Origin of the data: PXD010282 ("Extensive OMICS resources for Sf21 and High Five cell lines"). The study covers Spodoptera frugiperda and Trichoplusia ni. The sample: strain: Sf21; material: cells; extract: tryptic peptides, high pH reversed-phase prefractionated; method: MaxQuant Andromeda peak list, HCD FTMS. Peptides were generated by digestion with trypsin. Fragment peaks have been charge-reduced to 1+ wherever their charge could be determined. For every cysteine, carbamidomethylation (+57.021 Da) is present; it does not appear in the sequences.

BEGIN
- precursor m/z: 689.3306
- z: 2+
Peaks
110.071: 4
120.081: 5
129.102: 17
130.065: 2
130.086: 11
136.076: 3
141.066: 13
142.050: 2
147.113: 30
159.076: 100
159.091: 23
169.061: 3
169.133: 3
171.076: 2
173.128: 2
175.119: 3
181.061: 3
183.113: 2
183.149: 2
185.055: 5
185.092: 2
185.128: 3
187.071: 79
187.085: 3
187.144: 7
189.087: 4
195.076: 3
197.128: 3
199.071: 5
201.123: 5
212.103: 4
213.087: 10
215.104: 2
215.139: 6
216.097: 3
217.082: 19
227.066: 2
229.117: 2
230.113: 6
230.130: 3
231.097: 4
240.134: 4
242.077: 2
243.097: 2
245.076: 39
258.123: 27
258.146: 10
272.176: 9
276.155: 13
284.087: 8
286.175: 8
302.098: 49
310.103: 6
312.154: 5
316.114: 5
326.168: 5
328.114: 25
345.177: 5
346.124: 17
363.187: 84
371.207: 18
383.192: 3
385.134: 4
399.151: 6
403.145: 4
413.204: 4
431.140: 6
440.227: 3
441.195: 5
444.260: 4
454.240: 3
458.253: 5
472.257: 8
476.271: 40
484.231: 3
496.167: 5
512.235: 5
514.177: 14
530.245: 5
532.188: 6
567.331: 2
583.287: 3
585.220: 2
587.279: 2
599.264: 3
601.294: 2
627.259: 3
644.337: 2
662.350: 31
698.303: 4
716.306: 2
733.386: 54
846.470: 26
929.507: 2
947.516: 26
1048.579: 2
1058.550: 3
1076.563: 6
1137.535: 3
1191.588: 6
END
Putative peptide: DADETIAWISEK
How sure: 99%
Other possibilities: none in contention
Mods: none
Formula: C60H92N14O23
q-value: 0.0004
Neutral mass: 1376.647 Da
Order not shown by the fragments: D1-A2
Ion assignments: 129.102 -> y_1-H2O | 130.086 -> y_1-NH3 | 147.113 -> y_1 | 159.076 -> a_2 | 159.091 -> W immonium | 169.061 -> b_2-H2O | 173.128 -> internal IS-CO | 183.113 -> internal IS-H2O | 185.128 -> internal IA | 187.071 -> b_2 | 187.144 -> internal TI-CO | 189.087 -> internal SE-CO | 197.128 -> internal TI-H2O | 199.071 -> internal SE-H2O | 201.123 -> internal IS | 213.087 -> internal ET-H2O | 215.139 -> internal TI | 217.082 -> internal SE | 227.066 -> internal DE-H2O | 230.130 -> internal AW-CO | 231.097 -> internal ET | 245.076 -> internal DE | 258.123 -> internal AW | 258.146 -> y_2-H2O | 276.155 -> y_2 | 284.087 -> b_3-H2O | 286.175 -> internal TIA | 302.098 -> b_3 | 316.114 -> internal ADE | 328.114 -> internal DET-H2O | 345.177 -> y_3-H2O | 346.124 -> internal DET | 363.187 -> y_3 | 371.207 -> internal IAW | 403.145 -> a_4 | 431.140 -> b_4 | 472.257 -> internal TIAW | 476.271 -> y_4 | 514.177 -> b_5-H2O | 532.188 -> b_5 | 627.259 -> b_6-H2O | 644.337 -> y_5-H2O | 662.350 -> y_5 | 698.303 -> b_7-H2O | 716.306 -> b_7 | 733.386 -> y_6 | 846.470 -> y_7 | 929.507 -> y_8-H2O | 947.516 -> y_8 | 1058.550 -> y_9-H2O | 1076.563 -> y_9 | 1191.588 -> y_10